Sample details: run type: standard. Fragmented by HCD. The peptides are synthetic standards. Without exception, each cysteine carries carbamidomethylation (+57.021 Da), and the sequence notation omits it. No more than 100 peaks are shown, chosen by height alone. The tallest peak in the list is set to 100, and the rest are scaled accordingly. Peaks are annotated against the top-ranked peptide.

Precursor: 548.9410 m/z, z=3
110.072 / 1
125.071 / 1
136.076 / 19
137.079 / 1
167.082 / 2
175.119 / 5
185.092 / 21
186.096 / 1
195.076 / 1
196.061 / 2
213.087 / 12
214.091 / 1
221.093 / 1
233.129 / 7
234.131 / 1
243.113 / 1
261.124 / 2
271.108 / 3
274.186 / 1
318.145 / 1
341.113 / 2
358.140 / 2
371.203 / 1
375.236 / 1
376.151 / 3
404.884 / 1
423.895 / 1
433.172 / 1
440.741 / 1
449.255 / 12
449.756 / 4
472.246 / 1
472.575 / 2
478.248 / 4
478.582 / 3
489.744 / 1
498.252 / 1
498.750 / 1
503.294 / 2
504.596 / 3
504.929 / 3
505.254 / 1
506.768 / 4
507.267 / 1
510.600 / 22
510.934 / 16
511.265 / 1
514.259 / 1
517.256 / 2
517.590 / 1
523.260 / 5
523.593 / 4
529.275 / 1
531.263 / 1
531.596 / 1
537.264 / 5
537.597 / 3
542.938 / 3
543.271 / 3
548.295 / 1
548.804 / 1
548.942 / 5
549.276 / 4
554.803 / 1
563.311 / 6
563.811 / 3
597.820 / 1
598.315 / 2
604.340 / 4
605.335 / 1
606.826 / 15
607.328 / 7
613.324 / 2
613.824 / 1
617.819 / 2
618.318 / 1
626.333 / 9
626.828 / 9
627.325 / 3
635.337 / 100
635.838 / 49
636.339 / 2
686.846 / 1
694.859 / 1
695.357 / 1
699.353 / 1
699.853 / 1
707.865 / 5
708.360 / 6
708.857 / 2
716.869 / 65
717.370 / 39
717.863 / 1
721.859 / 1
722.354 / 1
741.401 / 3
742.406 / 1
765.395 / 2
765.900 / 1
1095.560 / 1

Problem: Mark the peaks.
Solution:
* 175.119 = y1
* 274.186 = y2
* 375.236 = y3
* 503.294 = y4
* 604.340 = y5
* 741.401 = y6
* 371.203 = y6++
* 449.255 = y7++
* 506.768 = y8++
* 563.311 = y9++
* 606.826 = y10++
* 635.337 = y11++
* 423.895 = y11+++
* 716.869 = y12++
* 478.248 = y12+++
* 765.395 = y13++
* 510.600 = y13+++
* 213.087 = b2
* 376.151 = b3
* 433.172 = b4
* 440.741 = y7-NH3++
* 498.252 = y8-NH3++
* 554.803 = y9-NH3++
* 597.820 = y10-H2O++
* 598.315 = y10-NH3++
* 626.333 = y11-H2O++
* 626.828 = y11-NH3++
* 707.865 = y12-H2O++
* 708.360 = y12-NH3++
* 195.076 = b2-H2O
* 358.140 = b3-H2O
* 185.092 = a2
* 542.938 = parent-H2O+++
* 548.942 = parent+++
* 221.093 = int YG
* 233.129 = int PY-CO
* 261.124 = int PY
* 318.145 = int PYG
* 110.072 = immonium H
* 136.076 = immonium Y
* 137.079 = immonium Y isotope
* 186.096 = a2 isotope
* 214.091 = b2 isotope
* 234.131 = int PY-CO isotope
* 449.756 = y7++ isotope
* 478.582 = y12+++ isotope
* 498.750 = y8-NH3++ isotope
* 507.267 = y8++ isotope
* 510.934 = y13+++ isotope
* 511.265 = y13+++ 2nd isotope
* 543.271 = parent-H2O+++ isotope
* 549.276 = parent+++ isotope
* 563.811 = y9++ isotope
* 607.328 = y10++ isotope
* 627.325 = y11-NH3++ isotope
* 635.838 = y11++ isotope
* 636.339 = y11++ 2nd isotope
* 708.857 = y12-NH3++ isotope
* 717.370 = y12++ isotope
* 742.406 = y6 isotope
* 765.900 = y13++ isotope

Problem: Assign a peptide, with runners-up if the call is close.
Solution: DPYGSLDRHTQTVR
P(correct): 0.99